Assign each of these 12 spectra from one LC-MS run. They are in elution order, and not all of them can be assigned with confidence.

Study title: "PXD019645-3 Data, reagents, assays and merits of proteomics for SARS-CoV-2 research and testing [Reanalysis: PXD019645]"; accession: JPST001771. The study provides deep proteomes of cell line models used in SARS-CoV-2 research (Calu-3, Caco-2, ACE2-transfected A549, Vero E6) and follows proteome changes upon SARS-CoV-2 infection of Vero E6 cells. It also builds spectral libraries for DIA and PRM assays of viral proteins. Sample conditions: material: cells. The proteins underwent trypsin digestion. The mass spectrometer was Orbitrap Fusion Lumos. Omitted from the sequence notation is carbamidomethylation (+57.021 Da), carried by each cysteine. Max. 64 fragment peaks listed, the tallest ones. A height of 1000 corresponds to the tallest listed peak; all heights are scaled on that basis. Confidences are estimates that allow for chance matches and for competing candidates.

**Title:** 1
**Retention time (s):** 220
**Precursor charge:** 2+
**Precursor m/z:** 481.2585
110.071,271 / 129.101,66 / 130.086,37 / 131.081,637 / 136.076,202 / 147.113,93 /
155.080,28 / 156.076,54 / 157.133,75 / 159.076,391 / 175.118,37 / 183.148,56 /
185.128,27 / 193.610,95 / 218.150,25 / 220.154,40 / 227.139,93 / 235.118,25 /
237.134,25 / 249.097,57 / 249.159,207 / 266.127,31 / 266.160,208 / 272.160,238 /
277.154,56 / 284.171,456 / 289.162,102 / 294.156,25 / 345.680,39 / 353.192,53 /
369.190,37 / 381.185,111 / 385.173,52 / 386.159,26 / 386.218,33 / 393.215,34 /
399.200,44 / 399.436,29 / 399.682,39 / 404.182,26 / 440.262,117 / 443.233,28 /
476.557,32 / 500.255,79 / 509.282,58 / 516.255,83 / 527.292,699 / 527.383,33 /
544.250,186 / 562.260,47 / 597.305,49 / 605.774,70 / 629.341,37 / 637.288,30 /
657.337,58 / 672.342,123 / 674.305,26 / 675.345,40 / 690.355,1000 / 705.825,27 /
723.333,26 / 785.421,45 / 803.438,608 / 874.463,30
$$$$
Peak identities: 147.113 y1+, 284.171 y2+, 440.262 y4+, 527.292 y5+, 690.355 y6+, 345.680 y6++, 803.438 y7+, 159.076 b2+, 272.160 b3+, 129.101 y1-H2O+, 130.086 y1-NH3+, 266.160 y2-H2O+, 509.282 y5-H2O+, 672.342 y6-H2O+, 785.421 y7-H2O+, 393.215 y7-H2O++, 399.200 b8-H2O++, 131.081 a2+, 157.133 int(AL-CO), 185.128 int(AL), 237.134 int(VH), 249.159 int(LY-CO), 277.154 int(LY), 294.156 int(GVH), 381.185 int(SGVH), 110.071 H immonium, 136.076 Y immonium
Candidates, best first:
  SALYSGVHK (prob. 99%)

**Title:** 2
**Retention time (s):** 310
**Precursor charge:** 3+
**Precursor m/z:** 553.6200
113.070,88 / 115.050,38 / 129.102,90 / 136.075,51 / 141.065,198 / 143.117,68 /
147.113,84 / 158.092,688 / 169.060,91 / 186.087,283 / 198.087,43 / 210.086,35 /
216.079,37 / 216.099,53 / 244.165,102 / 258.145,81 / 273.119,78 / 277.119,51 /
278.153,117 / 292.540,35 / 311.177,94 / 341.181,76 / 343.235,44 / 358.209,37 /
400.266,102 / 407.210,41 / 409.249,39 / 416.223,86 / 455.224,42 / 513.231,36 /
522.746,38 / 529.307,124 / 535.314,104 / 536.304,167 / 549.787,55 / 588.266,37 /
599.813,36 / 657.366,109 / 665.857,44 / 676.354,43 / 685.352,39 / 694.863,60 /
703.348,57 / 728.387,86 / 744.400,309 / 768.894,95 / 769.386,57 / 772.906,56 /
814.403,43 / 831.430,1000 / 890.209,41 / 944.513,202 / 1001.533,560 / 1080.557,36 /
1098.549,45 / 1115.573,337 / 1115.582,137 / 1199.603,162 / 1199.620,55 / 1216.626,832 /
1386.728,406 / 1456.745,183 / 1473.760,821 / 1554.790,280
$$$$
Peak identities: 147.113 y1+, 244.165 y2+, 400.266 y3+, 529.307 y4+, 657.366 y5+, 744.400 y6+, 831.430 y7+, 416.223 y7++, 944.513 y8+, 1001.533 y9+, 1115.582 y10+, 1216.626 y11+, 1386.728 y13+, 1473.760 y14+, 772.906 y15++, 186.087 b2+, 273.119 b3+, 129.102 y1-H2O+, 814.403 y7-NH3+, 407.210 y7-H2O++, 1098.549 y10-NH3+, 1199.603 y11-NH3+, 599.813 y11-H2O++, 685.352 y13-NH3++, 1456.745 y14-NH3+, 728.387 y14-H2O++, 169.060 b2-NH3+, 158.092 a2+, 198.087 int(TN-H2O), 216.099 int(TN), 258.145 int(SGL)
Candidates, best first:
  NASGLTNGLSSQERPK (prob. 99%)

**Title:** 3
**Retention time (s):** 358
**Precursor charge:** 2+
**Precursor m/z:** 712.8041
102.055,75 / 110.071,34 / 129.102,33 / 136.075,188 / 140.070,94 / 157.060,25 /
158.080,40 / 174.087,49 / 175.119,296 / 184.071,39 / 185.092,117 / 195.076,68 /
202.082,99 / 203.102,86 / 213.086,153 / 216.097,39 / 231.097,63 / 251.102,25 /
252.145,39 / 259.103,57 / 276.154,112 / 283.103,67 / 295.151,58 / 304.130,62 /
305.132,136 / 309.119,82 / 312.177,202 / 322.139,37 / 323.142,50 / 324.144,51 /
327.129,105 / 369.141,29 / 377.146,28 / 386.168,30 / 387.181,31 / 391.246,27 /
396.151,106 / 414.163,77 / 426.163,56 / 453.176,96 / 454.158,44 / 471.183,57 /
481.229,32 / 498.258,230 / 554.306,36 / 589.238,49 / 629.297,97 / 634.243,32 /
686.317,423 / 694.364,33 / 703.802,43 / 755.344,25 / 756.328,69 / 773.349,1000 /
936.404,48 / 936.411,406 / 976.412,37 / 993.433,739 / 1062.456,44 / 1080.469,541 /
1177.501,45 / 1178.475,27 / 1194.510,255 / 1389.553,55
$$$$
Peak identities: 175.119 y1+, 312.177 y2+, 498.258 y3+, 629.297 y4+, 686.317 y5+, 773.349 y6+, 387.181 y6++, 936.411 y7+, 993.433 y8+, 1080.469 y9+, 1194.510 y10+, 231.097 b2+, 295.151 y2-NH3+, 481.229 y3-NH3+, 755.344 y6-H2O+, 756.328 y6-NH3+, 976.412 y8-NH3+, 1062.456 y9-H2O+, 213.086 b2-H2O+, 327.129 b3-H2O+, 414.163 b4-H2O+, 471.183 b5-H2O+, 634.243 b6-H2O+, 102.055 a1+, 203.102 a2+, 703.802 precursor-H2O++, 174.087 int(NS-CO), 184.071 int(NS-H2O), 202.082 int(NS), 216.097 int(TN), 251.102 int(YS), 259.103 int(NSG), 324.144 int(WH), 110.071 H immonium, 136.075 Y immonium
Candidates, best first:
  ETNSGYSGMWHR (prob. 99%)

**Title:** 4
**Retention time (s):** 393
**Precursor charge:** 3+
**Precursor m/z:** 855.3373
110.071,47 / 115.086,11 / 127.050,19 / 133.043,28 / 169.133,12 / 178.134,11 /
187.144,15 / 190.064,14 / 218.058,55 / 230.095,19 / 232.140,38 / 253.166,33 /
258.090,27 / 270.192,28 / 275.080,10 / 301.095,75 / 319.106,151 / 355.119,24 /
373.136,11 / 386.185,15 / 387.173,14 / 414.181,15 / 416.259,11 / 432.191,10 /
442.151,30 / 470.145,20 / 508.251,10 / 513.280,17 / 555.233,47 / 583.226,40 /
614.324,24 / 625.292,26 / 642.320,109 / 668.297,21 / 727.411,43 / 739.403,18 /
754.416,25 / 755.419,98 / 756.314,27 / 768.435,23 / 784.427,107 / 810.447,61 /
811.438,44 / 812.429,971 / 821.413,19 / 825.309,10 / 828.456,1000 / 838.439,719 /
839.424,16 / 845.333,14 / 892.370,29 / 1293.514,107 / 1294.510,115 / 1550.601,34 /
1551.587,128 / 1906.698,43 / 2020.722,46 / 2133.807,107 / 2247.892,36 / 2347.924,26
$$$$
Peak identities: 232.140 y2+, 508.251 y4+, 892.370 y7+, 1293.514 y11+, 1550.601 y13+, 218.058 b2+, 319.106 b3+, 432.191 b4+, 301.095 b3-H2O+, 414.181 b4-H2O+, 133.043 a1+, 190.064 a2+, 110.071 H immonium, 1294.510 y11+ iso1
Candidates, best first:
  CGTILDCGHPCPGSCHSCFEGR (prob. 90%)

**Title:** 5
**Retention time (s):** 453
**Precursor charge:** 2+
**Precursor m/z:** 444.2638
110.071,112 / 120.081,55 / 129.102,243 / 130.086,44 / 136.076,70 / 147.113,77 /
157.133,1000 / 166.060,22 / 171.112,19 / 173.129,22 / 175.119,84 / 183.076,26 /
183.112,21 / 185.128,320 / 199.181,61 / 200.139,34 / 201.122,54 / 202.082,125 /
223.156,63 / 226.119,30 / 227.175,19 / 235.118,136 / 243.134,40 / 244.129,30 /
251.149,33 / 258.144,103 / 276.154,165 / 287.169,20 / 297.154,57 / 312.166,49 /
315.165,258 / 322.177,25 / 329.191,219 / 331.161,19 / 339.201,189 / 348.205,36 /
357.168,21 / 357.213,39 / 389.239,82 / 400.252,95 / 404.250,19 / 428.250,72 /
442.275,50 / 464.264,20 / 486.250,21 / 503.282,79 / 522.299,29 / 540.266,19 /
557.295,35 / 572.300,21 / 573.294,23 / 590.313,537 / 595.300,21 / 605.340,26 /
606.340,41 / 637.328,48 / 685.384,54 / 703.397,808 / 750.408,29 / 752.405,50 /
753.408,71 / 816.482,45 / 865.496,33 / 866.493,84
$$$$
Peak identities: 147.113 y1+, 276.154 y2+, 389.239 y3+, 503.282 y4+, 590.313 y5+, 703.397 y6+, 816.482 y7+, 185.128 b2+, 129.102 y1-H2O+, 130.086 y1-NH3+, 258.144 y2-H2O+, 486.250 y4-NH3+, 572.300 y5-H2O+, 685.384 y6-H2O+, 157.133 a2+, 173.129 int(LS-CO), 183.112 int(LS-H2O), 199.181 int(LL-CO), 201.122 int(LS), 202.082 int(SN), 227.175 int(LL), 243.134 int(IE), 297.154 int(LSN-H2O), 315.165 int(LSN), 428.250 int(LLSN)
Candidates, best first:
  ALLSNIEK (prob. 99%)

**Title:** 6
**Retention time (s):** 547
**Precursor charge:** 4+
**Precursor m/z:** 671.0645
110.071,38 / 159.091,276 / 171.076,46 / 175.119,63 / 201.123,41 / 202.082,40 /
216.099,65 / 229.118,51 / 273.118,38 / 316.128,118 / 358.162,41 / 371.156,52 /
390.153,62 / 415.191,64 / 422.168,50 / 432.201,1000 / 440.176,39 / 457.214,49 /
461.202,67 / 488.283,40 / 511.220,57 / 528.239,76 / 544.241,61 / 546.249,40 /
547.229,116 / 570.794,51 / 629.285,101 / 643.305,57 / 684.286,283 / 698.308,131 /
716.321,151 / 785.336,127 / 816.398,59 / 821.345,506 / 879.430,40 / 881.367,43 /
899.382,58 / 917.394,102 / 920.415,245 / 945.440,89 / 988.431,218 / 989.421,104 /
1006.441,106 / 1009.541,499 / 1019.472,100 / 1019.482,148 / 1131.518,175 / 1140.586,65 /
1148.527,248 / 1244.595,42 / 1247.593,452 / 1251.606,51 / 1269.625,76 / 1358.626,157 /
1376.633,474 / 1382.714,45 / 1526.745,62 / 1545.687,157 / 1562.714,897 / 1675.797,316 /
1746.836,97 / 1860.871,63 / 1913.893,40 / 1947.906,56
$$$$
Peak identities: 175.119 y1+, 432.201 y3+, 547.229 y4+, 684.286 y5+, 821.345 y6+, 920.415 y7+, 1019.482 y8+, 1148.527 y9+, 1247.593 y10+, 1376.633 y11+, 1562.714 y12+, 1675.797 y13+, 1746.836 y14+, 1947.906 y16+, 216.099 b2+, 546.249 b6+, 1006.441 b11+, 1358.626 y11-H2O+, 1545.687 y12-NH3+, 371.156 b4-NH3+, 528.239 b6-H2O+, 629.285 b7-H2O+, 716.321 b8-H2O+, 917.394 b10-H2O+, 988.431 b11-H2O+, 989.421 b11-NH3+, 201.123 int(EV-CO), 202.082 int(SN), 229.118 int(EV), 273.118 int(SNA), 316.128 int(WE), 358.162 int(EVE), 390.153 int(HHD), 544.241 int(WEVE), 110.071 H immonium, 159.091 W immonium
Candidates, best first:
  QSATSATSSNALWEVEVVHHDPCR (prob. 99%)

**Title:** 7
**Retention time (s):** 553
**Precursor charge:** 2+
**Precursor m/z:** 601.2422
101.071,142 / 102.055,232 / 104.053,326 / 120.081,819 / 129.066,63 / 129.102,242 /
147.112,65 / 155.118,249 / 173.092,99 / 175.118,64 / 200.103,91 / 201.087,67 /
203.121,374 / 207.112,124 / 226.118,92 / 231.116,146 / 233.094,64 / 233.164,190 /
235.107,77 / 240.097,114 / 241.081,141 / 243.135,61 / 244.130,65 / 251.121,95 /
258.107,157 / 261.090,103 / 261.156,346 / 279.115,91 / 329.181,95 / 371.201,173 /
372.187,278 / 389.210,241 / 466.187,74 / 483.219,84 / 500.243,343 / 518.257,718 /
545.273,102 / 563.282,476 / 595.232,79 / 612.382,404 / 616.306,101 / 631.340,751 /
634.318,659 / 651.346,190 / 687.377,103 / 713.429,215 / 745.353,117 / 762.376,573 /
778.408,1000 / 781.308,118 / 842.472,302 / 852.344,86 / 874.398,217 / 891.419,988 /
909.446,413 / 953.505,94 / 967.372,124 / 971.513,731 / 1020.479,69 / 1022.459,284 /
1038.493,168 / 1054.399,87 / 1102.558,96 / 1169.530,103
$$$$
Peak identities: 175.118 y1+, 466.187 y3+, 595.232 y4+, 781.308 y5+, 852.344 y6+, 967.372 y7+, 1054.399 y8+, 235.107 b2+, 207.112 a2+, 102.055 E immonium, 104.053 M immonium, 120.081 F immonium
Candidates, best first:
  FSDAWEMCR (prob. 90%)

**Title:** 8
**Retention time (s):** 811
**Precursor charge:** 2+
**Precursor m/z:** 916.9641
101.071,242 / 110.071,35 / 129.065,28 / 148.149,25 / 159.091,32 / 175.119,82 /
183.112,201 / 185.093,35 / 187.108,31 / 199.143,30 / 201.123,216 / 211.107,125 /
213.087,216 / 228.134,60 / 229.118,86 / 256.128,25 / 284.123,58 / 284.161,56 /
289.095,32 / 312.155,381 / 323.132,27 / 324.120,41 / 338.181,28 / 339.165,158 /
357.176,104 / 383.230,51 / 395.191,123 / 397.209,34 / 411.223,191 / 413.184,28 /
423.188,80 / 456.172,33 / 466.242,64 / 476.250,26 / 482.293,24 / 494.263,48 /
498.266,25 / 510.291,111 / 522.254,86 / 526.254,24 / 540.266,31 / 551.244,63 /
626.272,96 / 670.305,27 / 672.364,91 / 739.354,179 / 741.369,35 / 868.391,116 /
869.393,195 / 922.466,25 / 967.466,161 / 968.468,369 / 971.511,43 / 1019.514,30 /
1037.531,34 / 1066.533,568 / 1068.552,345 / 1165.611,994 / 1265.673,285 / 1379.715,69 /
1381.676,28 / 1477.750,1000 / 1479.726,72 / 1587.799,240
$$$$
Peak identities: 175.119 y1+, 338.181 y2+, 466.242 y3+, 626.272 y4+, 739.354 y5+, 868.391 y6+, 967.466 y7+, 1066.533 y8+, 1165.611 y9+, 1379.715 y11+, 229.118 b2+, 357.176 b3+, 1587.799 y13-NH3+, 211.107 b2-H2O+, 339.165 b3-H2O+, 551.244 b5-H2O+, 1477.750 b13-H2O+, 201.123 a2+, 185.093 int(PD-CO), 199.143 int(VV), 213.087 int(PD), 228.134 int(VQ), 289.095 int(CQ), 312.155 int(PDV), 411.223 int(PDVV), 510.291 int(PDVVV), 101.071 Q immonium
Candidates, best first:
  EVQPDVVVVELCQYR (prob. 99%)

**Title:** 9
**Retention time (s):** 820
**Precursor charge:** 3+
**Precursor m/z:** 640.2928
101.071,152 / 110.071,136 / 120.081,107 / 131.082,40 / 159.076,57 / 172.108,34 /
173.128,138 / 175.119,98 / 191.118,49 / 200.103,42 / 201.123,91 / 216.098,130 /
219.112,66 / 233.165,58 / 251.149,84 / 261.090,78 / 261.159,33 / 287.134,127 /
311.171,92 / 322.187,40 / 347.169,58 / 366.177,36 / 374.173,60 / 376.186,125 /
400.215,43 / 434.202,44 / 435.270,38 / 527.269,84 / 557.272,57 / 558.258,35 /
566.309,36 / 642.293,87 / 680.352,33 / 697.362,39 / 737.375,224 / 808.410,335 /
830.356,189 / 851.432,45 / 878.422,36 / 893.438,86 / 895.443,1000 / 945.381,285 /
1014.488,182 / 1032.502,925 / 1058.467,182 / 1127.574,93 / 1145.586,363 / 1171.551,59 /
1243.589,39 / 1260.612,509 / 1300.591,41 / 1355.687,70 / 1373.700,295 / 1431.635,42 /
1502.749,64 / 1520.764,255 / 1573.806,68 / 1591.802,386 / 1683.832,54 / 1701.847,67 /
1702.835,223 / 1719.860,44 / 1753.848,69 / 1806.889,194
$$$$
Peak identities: 175.119 y1+, 527.269 y4+, 642.293 y5+, 830.356 y7+, 945.381 y8+, 1058.467 y9+, 1171.551 y10+, 1300.591 y11+, 1431.635 y12+, 159.076 b2+, 131.082 a2+, 101.071 Q immonium, 110.071 H immonium
Candidates, best first:
  TGSELMEILDGMDQSHR (prob. 90%)
Probable second peptide in the scan: LSQAFIDLHSAGNMLFR [z=3] - 201.123 b2+, 322.187 y2+, 400.215 b4+, 435.270 y3+, 566.309 y4+, 680.352 y5+, 737.375 y6+, 808.410 y7+, 895.443 y8+, 1032.502 y9+, 1145.586 y10+, 1260.612 y11+, 1373.700 y12+, 1520.764 y13+, 1591.802 y14+, 1719.860 y15+, 1806.889 y16+

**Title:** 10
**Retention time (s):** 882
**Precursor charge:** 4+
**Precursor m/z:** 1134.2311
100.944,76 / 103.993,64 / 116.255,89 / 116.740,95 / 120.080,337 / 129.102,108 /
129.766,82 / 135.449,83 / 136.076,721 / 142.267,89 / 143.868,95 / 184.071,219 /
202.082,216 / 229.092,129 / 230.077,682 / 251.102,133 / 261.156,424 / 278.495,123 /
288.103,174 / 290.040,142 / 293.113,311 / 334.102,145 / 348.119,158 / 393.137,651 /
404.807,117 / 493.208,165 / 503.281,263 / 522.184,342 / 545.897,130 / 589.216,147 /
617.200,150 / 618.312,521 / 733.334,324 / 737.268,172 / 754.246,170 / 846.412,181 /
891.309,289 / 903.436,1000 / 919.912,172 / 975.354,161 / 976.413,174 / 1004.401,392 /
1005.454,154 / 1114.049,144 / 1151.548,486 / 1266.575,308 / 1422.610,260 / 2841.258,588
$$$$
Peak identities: 261.156 y2+, 503.281 y4+, 618.312 y5+, 733.334 y6+, 846.412 y7+, 903.436 y8+, 1151.548 y10+, 1266.575 y11+, 230.077 b2+, 393.137 b3+, 522.184 b4+, 129.102 y1-H2O+, 202.082 a2+, 229.092 int(NN), 293.113 int(YE), 754.246 int(PCEDDH), 120.080 F immonium, 136.076 Y immonium
Candidates, best first:
  NDYEMTFNNETSVM[Oxidation]PCEDDHHLPTVQFDFTGIDDLENK (prob. 55%)
  NDYEM[Oxidation]TFNNETSVMPCEDDHHLPTVQFDFTGIDDLENK (prob. 30%)

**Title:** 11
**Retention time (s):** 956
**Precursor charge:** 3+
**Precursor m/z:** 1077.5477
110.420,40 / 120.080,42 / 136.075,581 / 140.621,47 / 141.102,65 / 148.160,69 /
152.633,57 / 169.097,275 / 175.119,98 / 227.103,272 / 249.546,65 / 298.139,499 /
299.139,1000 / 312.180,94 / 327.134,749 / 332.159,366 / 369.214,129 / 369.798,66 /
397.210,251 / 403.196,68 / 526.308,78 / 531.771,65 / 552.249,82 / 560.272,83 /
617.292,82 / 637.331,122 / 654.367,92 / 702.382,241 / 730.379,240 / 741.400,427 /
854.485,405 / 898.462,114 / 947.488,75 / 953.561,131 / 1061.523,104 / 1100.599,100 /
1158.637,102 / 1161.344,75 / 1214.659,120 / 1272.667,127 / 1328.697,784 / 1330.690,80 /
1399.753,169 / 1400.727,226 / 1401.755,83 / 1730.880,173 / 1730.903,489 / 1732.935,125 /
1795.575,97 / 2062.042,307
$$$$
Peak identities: 175.119 y1+, 312.180 y2+, 526.308 y4+, 654.367 y6+, 741.400 y7+, 854.485 y8+, 953.561 y9+, 1214.659 y12+, 1328.697 y14+, 1399.753 y15+, 1730.903 y18+, 947.488 y19++, 2062.042 y21+, 327.134 b2+, 637.331 y6-NH3+, 299.139 a2+, 141.102 int(PA-CO), 169.097 int(PA), 227.103 int(PE), 298.139 int(PEA), 332.159 int(PAY), 397.210 int(PEAV), 403.196 int(AYPA), 560.272 int(PEAVY), 617.292 int(PEAVYG), 120.080 F immonium, 136.075 Y immonium
Candidates, best first:
  YYIPEAVYGLPAYPAYAGGGGFVLSGATLHR (prob. 90%)

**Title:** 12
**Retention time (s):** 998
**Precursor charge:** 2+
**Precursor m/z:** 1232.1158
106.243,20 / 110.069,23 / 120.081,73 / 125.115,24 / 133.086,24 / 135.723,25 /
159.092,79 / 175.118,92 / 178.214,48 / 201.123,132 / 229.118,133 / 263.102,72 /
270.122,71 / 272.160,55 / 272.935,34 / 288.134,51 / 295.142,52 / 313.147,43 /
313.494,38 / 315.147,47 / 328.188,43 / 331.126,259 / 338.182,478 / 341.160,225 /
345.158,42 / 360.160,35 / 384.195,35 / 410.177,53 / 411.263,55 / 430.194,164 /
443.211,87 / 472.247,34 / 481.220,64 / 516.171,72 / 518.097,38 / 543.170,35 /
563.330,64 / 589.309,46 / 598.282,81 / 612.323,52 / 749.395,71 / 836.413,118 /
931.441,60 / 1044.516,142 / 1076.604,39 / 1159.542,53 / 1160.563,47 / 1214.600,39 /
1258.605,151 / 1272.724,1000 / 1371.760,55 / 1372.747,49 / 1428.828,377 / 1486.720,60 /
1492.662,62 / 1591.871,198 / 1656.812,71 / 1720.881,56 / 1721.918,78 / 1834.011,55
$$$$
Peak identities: 175.118 y1+, 338.182 y2+, 931.441 y7+, 1044.516 y8+, 1159.542 y9+, 1258.605 y10+, 229.118 b2+, 328.188 b3+, 443.211 b4+, 201.123 a2+, 120.081 F immonium
Candidates, best first:
  DIVDFFAGLNIVDITFVMDYR (prob. 90%)